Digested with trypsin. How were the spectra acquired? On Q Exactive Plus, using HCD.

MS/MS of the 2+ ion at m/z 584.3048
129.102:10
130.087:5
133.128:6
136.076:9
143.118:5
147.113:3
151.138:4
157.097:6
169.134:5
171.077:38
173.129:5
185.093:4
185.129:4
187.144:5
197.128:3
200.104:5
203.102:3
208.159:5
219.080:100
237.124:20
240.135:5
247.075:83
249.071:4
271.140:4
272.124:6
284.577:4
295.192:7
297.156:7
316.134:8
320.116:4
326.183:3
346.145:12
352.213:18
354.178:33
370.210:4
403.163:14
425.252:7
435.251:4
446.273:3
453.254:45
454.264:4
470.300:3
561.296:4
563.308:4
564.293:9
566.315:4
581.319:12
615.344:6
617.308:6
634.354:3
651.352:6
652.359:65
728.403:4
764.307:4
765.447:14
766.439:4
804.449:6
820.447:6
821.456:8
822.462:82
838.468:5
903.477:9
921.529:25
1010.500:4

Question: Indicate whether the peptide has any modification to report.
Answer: Yes. Reportable: a SILAC label on K12.

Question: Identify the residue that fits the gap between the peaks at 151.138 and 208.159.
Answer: The step is 57.021; glycine (G) has residue mass 57.021 and matches it.

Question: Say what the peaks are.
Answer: VG-CO internal (129.102), y1-H2O (133.128), y1 (151.138), VG internal (157.097), IA internal (185.129), AQ internal (200.104), y2 (208.159), a2 (219.080), b2 (247.075), y3 (295.192), b3 (346.145), y4 (352.213), GIAQ internal (370.210), b4 (403.163), y5-H2O (435.251), y5 (453.254), y6-H2O (563.308), y6-NH3 (564.293), y6 (581.319), y7-H2O (634.354), y7 (652.359), y8 (765.447), y9-H2O (804.449), y9 (822.462), y10 (921.529)

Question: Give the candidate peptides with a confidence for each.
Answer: DMVGIAQTGSGK(+4.03) (near certain)

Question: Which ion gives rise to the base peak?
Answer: Ion: a2. m/z: 219.080. Corresponds to the first 2 residues (DM), charge 1+, minus CO.

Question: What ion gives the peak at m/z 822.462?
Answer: For m/z 822.462, the assignment is y9: the last 9 residues (GIAQTGSGK), charge 1+.

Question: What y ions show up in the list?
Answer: y1, y2, y3, y4, y5, y6, y7, y8, y9 and y10.